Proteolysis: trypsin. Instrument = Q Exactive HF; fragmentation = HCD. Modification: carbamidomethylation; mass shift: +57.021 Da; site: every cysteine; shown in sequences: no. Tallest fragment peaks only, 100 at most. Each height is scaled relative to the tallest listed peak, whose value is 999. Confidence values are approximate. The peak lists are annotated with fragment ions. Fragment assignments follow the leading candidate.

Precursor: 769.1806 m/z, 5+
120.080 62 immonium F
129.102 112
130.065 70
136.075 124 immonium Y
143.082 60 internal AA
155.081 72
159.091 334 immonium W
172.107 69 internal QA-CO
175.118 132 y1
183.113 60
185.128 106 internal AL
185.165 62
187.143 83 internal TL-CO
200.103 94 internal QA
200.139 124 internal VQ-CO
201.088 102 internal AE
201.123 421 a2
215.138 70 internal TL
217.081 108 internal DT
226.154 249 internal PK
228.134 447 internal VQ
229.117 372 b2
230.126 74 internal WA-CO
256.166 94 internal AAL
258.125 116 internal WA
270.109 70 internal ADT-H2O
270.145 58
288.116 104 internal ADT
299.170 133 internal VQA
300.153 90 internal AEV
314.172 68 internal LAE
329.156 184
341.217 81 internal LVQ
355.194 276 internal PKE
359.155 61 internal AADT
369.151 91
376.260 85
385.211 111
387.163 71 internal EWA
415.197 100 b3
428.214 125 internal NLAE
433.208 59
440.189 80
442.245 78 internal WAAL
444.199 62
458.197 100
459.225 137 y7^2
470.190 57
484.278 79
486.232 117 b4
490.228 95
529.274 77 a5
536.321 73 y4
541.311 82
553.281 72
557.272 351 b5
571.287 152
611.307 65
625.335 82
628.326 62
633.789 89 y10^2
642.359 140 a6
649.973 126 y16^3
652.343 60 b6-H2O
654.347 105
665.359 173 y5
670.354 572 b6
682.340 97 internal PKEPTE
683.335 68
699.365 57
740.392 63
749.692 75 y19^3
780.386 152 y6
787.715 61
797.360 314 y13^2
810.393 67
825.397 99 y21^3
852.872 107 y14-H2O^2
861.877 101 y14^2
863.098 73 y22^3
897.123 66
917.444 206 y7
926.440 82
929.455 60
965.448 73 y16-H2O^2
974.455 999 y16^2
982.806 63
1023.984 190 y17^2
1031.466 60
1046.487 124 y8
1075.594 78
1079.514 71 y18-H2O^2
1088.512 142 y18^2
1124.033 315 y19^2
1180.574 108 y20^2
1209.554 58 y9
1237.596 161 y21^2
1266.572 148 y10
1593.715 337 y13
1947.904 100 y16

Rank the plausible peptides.
* VEWAALVQAADTLNLAEVPKEPTEGYEHDETFLR, probability 0.99